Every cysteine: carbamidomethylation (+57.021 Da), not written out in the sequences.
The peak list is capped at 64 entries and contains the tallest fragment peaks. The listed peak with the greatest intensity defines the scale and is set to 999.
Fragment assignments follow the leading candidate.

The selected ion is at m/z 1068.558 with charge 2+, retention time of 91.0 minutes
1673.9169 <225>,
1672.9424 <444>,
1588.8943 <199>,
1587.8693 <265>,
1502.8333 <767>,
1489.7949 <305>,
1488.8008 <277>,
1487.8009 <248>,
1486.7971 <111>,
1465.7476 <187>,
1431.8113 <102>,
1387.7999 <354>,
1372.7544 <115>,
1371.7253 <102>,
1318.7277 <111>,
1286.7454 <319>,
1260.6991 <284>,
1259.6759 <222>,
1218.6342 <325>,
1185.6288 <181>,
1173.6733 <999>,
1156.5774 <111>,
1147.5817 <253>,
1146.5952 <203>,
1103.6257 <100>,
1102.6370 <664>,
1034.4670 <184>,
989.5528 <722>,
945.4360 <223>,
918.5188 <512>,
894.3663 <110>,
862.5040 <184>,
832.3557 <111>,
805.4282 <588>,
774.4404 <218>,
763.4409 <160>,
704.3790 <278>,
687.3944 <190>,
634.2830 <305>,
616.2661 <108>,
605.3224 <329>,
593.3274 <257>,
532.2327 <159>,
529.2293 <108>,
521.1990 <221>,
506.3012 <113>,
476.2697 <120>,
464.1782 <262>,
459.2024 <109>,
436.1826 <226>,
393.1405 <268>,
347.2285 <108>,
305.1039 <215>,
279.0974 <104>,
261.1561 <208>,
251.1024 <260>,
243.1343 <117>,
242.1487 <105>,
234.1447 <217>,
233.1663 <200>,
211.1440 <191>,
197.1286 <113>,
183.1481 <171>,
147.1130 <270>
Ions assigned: 147.1130 is y1 +K, 234.1447 is y2 +S, 347.2285 is y3 +I, 476.2697 is y4 +E, 704.3790 is y6 +VE, 805.4282 is y7 +T, 918.5188 is y8 +L, 989.5528 is y9 +A, 1102.6370 is y10 +L, 1173.6733 is y11 +A, 1286.7454 is y12 +L, 1387.7999 is y13 +T, 1502.8333 is y14 +D, 1672.9424 is y16 +GL, 279.0974 is b2 +DY, 393.1405 is b4 +GG, 464.1782 is b5 +A, 521.1990 is b6 +G, 634.2830 is b7 +L, 616.2661 is b7-H2O, 832.3557 is b9-H2O, 945.4360 is b10-H2O, 251.1024 is a2, 436.1826 is a5, 242.1487 is internal AGL, 243.1343 is internal EI
Matches:
1. DYGGAGLDTLALALTVEEISK (confidence 99%)
Mods: none | Formula: C94H154N22O34 | Share of listed intensity explained: 55% | Species: Psylliodes chrysocephalus | Observed mass: 2135.101 Da | Order not fixed by the main ion series: D1-Y2, V16-E17

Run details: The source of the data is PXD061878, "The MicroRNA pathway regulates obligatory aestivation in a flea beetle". The sample was obtained from Psylliodes chrysocephalus. Peptides were produced with trypsin as the protease. MS instrument: Q Exactive | fragmentation: HCD.